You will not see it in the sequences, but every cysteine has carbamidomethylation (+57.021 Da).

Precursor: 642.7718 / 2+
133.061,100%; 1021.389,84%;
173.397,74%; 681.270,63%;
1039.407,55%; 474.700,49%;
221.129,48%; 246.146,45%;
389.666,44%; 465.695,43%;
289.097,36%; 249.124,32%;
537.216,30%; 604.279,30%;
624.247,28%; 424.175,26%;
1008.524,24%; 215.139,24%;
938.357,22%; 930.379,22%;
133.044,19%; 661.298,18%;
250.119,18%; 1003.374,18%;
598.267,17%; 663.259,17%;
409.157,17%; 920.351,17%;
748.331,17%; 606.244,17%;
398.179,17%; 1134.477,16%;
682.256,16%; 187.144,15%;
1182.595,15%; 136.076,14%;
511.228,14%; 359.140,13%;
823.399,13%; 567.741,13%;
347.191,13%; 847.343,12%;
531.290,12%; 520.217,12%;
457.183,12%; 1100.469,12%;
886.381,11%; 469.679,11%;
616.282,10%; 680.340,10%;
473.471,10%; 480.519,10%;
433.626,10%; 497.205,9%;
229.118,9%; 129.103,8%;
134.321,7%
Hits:
#1 TFCQSGPCTIN (confidence 0.99)
Calculated mass: 1283.5275 Da | Explained intensity: 57% | Taxon: Ferrimicrobium acidiphilum | Specificity: one end was not made by the enzyme | Stretches of unproven order: T1-F2, P7-C8
Assignments:
ion	m/z
y1+	133.061
b9-H2O+	1021.389
b6+	681.270
b9+	1039.407
a2+	221.129
y2+	246.146
CQ internal	289.097
b2+	249.124
b4+	537.216
y5+	604.279
b5+	624.247
TI internal	215.139
b8+	938.357
Imm-C(cam)	133.044
y6+	661.298
b6-H2O+	663.259
b3+	409.157
b8-H2O+	920.351
y7+	748.331
b5-H2O+	606.244
b10-H2O+	1134.477
TI-CO internal	187.144
PCT internal	359.140
y3+	347.191
y2-NH3+	229.118

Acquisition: The biological source of the sample is Ferrimicrobium acidiphilum DSM 19497. Recorded for this sample: run type: fraction series; strain: DSM 19497; material: cells; fraction: basic reverse phase fraction 06. Enzyme: trypsin. Mass spectrometer Orbitrap Fusion, fragmentation HCD.